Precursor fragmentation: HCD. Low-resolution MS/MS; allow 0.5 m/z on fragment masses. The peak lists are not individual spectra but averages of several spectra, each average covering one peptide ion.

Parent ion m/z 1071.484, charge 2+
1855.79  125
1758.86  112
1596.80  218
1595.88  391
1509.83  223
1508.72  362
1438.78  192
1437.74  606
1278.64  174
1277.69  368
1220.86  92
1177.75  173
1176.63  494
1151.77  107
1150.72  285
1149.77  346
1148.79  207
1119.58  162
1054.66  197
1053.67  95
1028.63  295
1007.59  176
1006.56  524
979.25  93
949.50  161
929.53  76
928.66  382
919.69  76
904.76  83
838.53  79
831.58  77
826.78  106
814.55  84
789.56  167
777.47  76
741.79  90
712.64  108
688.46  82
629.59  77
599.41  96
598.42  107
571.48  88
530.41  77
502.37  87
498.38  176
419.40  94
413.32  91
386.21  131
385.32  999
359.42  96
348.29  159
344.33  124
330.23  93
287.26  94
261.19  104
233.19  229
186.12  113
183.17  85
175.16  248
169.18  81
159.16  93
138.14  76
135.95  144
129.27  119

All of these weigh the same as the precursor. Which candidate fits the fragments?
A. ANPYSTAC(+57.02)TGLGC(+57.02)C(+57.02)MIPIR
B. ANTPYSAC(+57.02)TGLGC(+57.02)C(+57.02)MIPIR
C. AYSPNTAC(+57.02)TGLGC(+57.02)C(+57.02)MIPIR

Chosen: B (ANTPYSAC(+57.02)TGLGC(+57.02)C(+57.02)MIPIR).

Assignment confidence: almost certain
What each peak is: b(2)-NH3 at 169.18, y(1) at 175.16, b(2) at 186.12, b(3) at 287.26, y(3) at 385.32, y(3) 13C at 386.21, y(4) at 498.38, b(5)-NH3 at 530.41, y(5) at 629.59, b(7)-NH3 at 688.46, y(6) at 789.56, y(16)-H2O 2+ at 919.69, y(16) 2+ at 928.66, y(7) at 949.50, y(17) 2+ at 979.25, y(8) at 1006.56, y(8) 13C at 1007.59, y(9) at 1119.58, y(10) at 1176.63, y(10) 13C at 1177.75, y(11) at 1277.69, y(11) 13C at 1278.64, y(12) at 1437.74, y(12) 13C at 1438.78, y(13) at 1508.72, y(13) 13C at 1509.83, y(14) at 1595.88, y(14) 13C at 1596.80, y(15) at 1758.86, y(16) at 1855.79